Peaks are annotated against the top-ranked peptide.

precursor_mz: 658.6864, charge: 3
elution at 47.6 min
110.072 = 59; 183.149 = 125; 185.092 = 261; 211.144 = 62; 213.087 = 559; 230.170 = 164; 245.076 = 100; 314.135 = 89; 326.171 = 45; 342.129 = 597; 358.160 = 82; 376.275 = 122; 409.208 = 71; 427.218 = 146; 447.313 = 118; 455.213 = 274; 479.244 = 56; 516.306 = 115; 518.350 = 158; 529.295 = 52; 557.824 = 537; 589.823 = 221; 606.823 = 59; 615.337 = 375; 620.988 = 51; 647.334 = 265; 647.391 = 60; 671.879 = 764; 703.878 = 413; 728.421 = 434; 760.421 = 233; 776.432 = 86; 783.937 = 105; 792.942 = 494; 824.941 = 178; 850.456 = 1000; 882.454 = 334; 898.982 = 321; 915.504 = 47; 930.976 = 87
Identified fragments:
183.149,a2
211.144,b2
230.170,whole tag
326.171,b3
342.129,int. PDE
358.160,int. DEI
376.275,y1
427.218,a4
447.313,y2
455.213,b4
516.306,y7++
518.350,y3
557.824,y8-CH4SO++
589.823,y8++
615.337,y9-CH4SO++
620.988,y14+++
647.334,y9++
647.391,y4
671.879,y10-CH4SO++
703.878,y10++
728.421,y11-CH4SO++
760.421,y11++
776.432,y5
792.942,y12-CH4SO++
824.941,y12++
850.456,y13-CH4SO++
882.454,y13++
898.982,y14-CH4SO++
915.504,y6-NH3
930.976,y14++
Peptide call: IPDEIIDM[Oxidation]VREEAAK[TMT6plex]
Confidence: very strong
Next best: none found
Modified residues: oxidation on M8 and a TMT 6/10/11-plex tag on K15
Mass error: +1.6 ppm
Neutral mass: 1973.037 Da

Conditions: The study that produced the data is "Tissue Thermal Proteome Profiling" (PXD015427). The sample under study is from Rattus norvegicus. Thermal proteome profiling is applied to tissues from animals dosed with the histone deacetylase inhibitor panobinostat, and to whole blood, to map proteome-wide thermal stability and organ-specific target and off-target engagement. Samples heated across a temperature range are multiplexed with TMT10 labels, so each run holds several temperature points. Digestion enzyme: trypsin. Fragmentation: HCD; instrument: Q Exactive.